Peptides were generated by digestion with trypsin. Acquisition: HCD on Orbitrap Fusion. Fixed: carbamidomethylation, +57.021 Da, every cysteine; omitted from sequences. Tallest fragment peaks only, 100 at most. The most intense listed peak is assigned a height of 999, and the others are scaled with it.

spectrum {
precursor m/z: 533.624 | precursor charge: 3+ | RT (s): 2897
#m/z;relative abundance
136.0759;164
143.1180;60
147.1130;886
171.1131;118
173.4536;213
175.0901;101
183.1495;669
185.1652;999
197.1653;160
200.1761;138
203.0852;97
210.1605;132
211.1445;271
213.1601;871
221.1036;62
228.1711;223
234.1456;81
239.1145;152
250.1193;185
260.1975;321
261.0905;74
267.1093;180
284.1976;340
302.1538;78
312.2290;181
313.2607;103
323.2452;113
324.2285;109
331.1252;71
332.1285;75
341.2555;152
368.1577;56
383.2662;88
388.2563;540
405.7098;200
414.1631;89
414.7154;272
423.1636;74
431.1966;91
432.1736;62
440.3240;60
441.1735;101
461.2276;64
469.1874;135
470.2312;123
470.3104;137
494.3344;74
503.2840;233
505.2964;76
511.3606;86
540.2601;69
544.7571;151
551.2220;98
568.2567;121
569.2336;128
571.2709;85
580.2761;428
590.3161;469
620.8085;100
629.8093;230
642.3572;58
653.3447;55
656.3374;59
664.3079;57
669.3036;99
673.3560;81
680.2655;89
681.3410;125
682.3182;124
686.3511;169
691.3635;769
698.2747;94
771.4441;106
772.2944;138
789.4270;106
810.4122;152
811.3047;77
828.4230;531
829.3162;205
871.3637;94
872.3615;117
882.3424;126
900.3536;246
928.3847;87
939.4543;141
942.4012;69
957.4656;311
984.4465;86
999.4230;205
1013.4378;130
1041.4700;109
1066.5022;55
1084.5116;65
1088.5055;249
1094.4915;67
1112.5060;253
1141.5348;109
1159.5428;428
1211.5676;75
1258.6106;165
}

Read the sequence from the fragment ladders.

The precursor at m/z 533.624 with charge 3+ has a neutral mass of 1597.850 Da.

y series, read from the C-terminus, starting from water plus a proton (19.018):
y1 147.1130: +128.0952 = K
y2 260.1975: +113.0845 = L/I
y(n) 388.2563: +128.0588 = a gap, perhaps Q, or A + G
y(n) 503.2840: +115.0277 = perhaps D
y(n) 590.3161: +87.0321 = S
y(n) 691.3635: +101.0474 = T
y(n) 828.4230: +137.0595 = H
y(n) 957.4656: +129.0426 = E
y(n) 1088.5055: +131.0399 = M
y(n) 1159.5428: +71.0373 = A
y(n) 1258.6106: +99.0678 = V
Gap between the last y ion and the whole peptide (MH+): 340.25 = an open gap

b-ion series, N-terminus onward, starting at 1.007 (a proton):
b2 228.1711: +227.1638 = a gap, perhaps K + V
b3 341.2555: +113.0844 = L/I
b4 440.3240: +99.0685 = V
b5 511.3606: +71.0366 = A
b7 771.4441: +260.0835 = a gap, perhaps E + M

So far the sequence reads [gap 227.1638]LVAMEHTS[gap 115.0277][gap 128.0588]LK, with masses in place of the unread parts. L = Leu or Ile.

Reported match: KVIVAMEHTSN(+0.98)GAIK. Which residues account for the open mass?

KV weighs 227.163, for the gap of 227.1638.
N(+0.98) weighs 115.027, for the gap of 115.0277.
GA weighs 128.059, for the gap of 128.0588.
The peptide's calculated mass is 1597.850 Da.

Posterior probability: 0.99
Explained peaks:
* 185.1652 = int. VI-28
* 147.1130 = y1
* 213.1601 = int. VI
* 691.3635 = y7
* 388.2563 = y4
* 828.4230 = y8
* 590.3161 = y6
* 580.2761 = y11^2
* 1159.5428 = y11
* 284.1976 = int. IVA
* 260.1975 = y2
* 957.4656 = y9
* 414.7154 = y8^2
* 211.1445 = b2-17
* 1088.5055 = y10
* 503.2840 = y5
* 629.8093 = y12^2
* 228.1711 = b2
* 405.7098 = y8-18^2
* 312.2290 = int. VIV
* 267.1093 = int. EH
* 686.3511 = y13^2
* 1258.6106 = y12
* 341.2555 = b3
* 810.4122 = y8-18
* 239.1145 = int. HT
* 544.7571 = y10^2
* 939.4543 = y9-18
* 200.1761 = a2
* 469.1874 = int. AMEH
* 210.1605 = b2-18
* 470.2312 = y9-18^2
* 171.1131 = int. VA
* 323.2452 = b3-18
* 1141.5348 = y11-18
* 324.2285 = b3-17
* 771.4441 = b7
* 313.2607 = a3
* 441.1735 = int. HTSN(+0.98)
* 175.0901 = int. AM-28
* 620.8085 = y12-18^2
* 203.0852 = int. AM
* 431.1966 = int. VAME
* 383.2662 = int. VIVA
* 511.3606 = b5
* 571.2709 = y11-18^2
* 673.3560 = y7-18
* 302.1538 = int. VAM
* 332.1285 = int. AME
* 494.3344 = b5-17
* 261.0905 = int. ME
* 331.1252 = int. SN(+0.98)GA
* 221.1036 = int. HT-18
* 143.1180 = int. VA-28
* 440.3240 = b4
* 368.1577 = int. EHT